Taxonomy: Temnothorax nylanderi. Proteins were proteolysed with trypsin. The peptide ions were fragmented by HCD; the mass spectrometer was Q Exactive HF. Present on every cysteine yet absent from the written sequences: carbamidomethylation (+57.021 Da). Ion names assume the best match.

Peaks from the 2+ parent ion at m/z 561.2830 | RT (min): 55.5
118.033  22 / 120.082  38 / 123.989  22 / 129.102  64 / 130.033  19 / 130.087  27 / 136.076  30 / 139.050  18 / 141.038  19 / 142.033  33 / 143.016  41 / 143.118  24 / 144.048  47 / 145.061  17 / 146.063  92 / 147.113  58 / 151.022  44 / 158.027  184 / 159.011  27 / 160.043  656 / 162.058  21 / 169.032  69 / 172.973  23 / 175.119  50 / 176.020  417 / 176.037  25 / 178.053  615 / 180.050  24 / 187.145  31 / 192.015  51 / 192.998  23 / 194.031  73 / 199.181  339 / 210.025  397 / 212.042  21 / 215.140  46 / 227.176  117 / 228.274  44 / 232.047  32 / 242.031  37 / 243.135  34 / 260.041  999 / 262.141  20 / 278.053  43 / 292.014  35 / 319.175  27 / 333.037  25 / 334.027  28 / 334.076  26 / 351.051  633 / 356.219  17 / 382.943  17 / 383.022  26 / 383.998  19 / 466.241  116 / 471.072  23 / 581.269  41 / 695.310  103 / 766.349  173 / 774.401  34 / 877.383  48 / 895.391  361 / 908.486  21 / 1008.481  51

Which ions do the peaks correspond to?
120.082: imm F
175.119: y1
199.181: a2
227.176: b2
319.175: y3
356.219: b3
466.241: y4
581.269: y5
695.310: y6
766.349: y7
877.383: y8-H2O
895.391: y8
1008.481: y9

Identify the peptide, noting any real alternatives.
LLEANDFSGR, 0.99

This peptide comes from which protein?
Fatty acid synthase-like (LOC112467940, A0A6J1RIY3, Temnothorax curvispinosus), residues 1523 to 1532; number of other genes with the same peptide: 4.